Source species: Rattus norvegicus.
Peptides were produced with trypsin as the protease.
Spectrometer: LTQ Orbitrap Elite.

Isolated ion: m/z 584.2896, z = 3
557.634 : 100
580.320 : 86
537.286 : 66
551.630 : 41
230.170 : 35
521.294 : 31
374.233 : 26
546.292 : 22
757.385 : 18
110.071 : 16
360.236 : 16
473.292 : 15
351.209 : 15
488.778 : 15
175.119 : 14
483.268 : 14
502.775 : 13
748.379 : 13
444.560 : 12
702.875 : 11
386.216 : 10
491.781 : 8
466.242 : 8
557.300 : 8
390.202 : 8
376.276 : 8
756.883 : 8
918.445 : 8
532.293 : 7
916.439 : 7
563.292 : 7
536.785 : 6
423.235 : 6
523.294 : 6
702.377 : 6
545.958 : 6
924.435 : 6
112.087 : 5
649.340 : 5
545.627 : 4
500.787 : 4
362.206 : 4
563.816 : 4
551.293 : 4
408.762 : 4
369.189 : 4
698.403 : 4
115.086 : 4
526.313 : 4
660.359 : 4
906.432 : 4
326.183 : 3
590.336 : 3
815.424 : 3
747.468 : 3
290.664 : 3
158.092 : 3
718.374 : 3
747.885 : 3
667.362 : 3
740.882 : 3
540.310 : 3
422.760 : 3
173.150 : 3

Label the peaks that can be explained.
112.087 = imm R-NH3, 158.092 = y1-NH3, 175.119 = y1, 230.170 = tag ion, 290.664 = y6++, 362.206 = a1, 369.189 = y4-NH3, 374.233 = b2++, 386.216 = y4, 390.202 = b1, 422.760 = b3++, 466.242 = y5-NH3, 483.268 = y5, 502.775 = b4++, 537.286 = b5-H3PO4++, 551.630 = parent-H3PO4+++, 563.292 = y6-NH3, 580.320 = y6, 649.340 = y7-H3PO4, 906.432 = y9-H3PO4

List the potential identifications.
[TMT6plex]-C[Carbamidomethyl]K[TMT6plex]PC[Carbamidomethyl]S[Phospho]PPPGGR
Confidence: 0.99
Runners-up: -